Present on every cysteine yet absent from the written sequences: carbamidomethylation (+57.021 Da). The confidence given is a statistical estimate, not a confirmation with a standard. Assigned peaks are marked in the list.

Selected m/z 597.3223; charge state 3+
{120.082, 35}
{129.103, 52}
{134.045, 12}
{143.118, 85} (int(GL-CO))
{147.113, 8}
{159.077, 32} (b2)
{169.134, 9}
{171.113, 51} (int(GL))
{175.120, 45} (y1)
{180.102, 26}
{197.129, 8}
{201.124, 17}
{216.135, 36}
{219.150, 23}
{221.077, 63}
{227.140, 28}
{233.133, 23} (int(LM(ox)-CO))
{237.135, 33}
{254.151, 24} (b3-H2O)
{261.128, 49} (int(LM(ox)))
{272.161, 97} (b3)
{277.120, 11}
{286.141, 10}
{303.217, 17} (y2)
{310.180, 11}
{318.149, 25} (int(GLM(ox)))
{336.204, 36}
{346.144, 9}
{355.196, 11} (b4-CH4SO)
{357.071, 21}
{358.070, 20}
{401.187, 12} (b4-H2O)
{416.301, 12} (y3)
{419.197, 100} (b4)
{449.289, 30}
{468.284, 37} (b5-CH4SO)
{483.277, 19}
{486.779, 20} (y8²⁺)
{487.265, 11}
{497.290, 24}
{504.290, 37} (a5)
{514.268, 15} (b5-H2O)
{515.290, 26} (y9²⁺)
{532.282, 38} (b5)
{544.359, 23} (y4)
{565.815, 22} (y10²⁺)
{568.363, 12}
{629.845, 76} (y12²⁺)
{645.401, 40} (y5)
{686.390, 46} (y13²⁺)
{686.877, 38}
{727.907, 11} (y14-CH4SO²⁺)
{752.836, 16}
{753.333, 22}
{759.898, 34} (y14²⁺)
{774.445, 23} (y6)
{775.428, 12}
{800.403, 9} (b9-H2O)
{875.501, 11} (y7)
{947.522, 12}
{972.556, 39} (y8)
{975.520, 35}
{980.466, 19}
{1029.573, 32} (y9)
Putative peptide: TGLM(ox)LGATGPTETQIKR (99%)
Modifications: oxidation on M4; Molecular formula: C75H132N22O26S; Theoretical neutral mass: 1788.9404 Da; Backbone bonds with an ion: 14 of 16; Organism: Homo sapiens

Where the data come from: Species sampled: Homo sapiens. Fragmentation was done with HCD.